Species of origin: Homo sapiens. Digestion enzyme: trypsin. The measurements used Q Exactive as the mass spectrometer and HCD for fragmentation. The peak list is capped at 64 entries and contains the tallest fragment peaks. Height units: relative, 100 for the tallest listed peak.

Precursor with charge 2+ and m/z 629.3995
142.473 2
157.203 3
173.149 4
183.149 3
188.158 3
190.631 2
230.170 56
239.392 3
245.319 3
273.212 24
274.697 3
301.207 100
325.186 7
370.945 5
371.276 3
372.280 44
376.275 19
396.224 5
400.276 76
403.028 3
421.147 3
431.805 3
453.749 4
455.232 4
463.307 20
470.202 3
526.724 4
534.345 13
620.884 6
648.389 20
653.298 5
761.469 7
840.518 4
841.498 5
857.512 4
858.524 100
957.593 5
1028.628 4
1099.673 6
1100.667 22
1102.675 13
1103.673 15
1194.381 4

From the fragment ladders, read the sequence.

In neutral form, the 2+ precursor at m/z 629.3995 has a mass of 1256.784 Da.

Beginning at water plus a proton (19.018), read the y ions from the C-terminus:
y1 376.275: +357.257 = K(+229.16)
y2 463.307: +87.032 = S
y3 534.345: +71.038 = A
y4 648.389: +114.044 = N
y5 761.469: +113.080 = L/I
y6 858.524: +97.055 = P
y7 957.593: +99.069 = V
What is left from the last y ion to MH+: 300.20 = A with the terminal +229.16

The b-ion series, read from the N-terminus, with a start of 1.007 (one proton):
b1 301.207: +300.200 = A with the terminal +229.16
b2 400.276: +99.069 = V

The match is the peptide (+229.16)-AVPLNASK(+229.16). Its calculated mass is 1256.786 Da. The masses do not tell L from I, so that choice is not read from the ladders.

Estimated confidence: high
Ion assignments: 858.524 [y6] | 301.207 [b1] | 400.276 [b2] | 230.170 [cleaved tag] | 372.280 [a2] | 273.212 [a1] | 648.389 [y4] | 463.307 [y2] | 376.275 [y1] | 534.345 [y3] | 325.186 [internal PLN] | 761.469 [y5] | 620.884 [precursor-17^2] | 841.498 [y6-17] | 957.593 [y7] | 396.224 [internal PLNA] | 840.518 [y6-18]